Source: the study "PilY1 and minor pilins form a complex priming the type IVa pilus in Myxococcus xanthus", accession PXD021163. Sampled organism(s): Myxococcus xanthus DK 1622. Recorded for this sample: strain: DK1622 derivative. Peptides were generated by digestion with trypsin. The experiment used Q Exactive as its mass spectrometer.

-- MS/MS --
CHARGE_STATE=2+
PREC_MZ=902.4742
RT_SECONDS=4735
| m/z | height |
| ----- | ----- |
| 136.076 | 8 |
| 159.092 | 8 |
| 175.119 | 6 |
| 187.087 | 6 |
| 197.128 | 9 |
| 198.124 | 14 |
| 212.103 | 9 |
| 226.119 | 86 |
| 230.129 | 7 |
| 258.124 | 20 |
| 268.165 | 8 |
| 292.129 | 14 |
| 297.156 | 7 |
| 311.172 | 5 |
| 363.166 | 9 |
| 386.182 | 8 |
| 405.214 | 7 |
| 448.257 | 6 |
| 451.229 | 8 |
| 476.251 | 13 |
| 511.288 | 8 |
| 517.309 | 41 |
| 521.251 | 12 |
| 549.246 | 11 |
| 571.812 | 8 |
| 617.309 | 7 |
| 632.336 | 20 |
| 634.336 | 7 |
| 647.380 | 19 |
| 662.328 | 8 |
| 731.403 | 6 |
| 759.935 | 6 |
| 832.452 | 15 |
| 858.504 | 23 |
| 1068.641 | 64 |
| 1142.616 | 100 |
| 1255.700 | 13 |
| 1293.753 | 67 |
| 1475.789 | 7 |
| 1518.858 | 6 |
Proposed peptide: AWAGYLPNVTVN[Deamidated]GAITR
Certainty: very high, 99%
PTMs: deamidation on N12 | Molecular formula: C82H126N22O24 | Calculated mass: 1802.9315 Da | Precursor error: +1.3 ppm | Matched intensity: 49% | Order not shown by the fragments: A1-W2, P7-V9, G13-T16
Peak identities: 136.08 = immonium Y; 159.09 = immonium W; 175.12 = y1; 212.10 = internal PN; 230.13 = a2; 258.12 = b2; 292.13 = internal AGY; 311.17 = internal PNV; 386.18 = b4; 405.21 = internal AGYL; 511.29 = internal PNVTV; 517.31 = y5; 521.25 = a5; 549.25 = b5; 571.81 = y11^2; 632.34 = y6; 634.34 = a6; 662.33 = b6; 731.40 = y7; 832.45 = y8; 1142.62 = y11; 1255.70 = y12; 1475.79 = y14